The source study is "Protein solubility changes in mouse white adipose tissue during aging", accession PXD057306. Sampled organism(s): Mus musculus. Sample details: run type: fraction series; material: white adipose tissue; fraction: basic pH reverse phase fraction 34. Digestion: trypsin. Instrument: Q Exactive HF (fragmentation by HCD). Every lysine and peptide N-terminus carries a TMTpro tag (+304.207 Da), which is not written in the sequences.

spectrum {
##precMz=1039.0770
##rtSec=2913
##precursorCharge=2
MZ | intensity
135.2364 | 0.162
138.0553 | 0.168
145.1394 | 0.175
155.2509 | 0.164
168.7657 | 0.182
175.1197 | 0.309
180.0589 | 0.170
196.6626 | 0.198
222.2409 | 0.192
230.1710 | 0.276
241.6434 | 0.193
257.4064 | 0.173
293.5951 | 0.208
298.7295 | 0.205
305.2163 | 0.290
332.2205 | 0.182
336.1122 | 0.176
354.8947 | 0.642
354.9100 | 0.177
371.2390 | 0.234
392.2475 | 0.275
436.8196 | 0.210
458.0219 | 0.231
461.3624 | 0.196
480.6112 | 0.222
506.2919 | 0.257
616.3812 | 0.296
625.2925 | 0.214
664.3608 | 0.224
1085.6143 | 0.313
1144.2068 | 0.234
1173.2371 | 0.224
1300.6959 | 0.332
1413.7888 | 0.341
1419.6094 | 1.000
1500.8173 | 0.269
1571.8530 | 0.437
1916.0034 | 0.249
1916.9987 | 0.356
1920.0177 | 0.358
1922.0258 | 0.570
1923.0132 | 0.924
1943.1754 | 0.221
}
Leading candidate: SNASLTNNQNLIQSLR (0.99)
Mods: only the fixed ones
Chemical formula: C80[13C]7H150N26[15N]2O30
Calculated mass: 2076.1248 Da
Precursor mass error: +7.0 ppm
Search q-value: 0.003
Species: Mus musculus
Order not fixed by the main ion series: T6-N7, N8-L11, I12-L15
Matched peaks: y1 = 175.12, cleaved tag = 305.22, b1 = 392.25, b2 = 506.29, y5 = 616.38, b4 = 664.36, y9 = 1085.61, y11 = 1300.70, y12 = 1413.79, y13 = 1500.82, y14 = 1571.85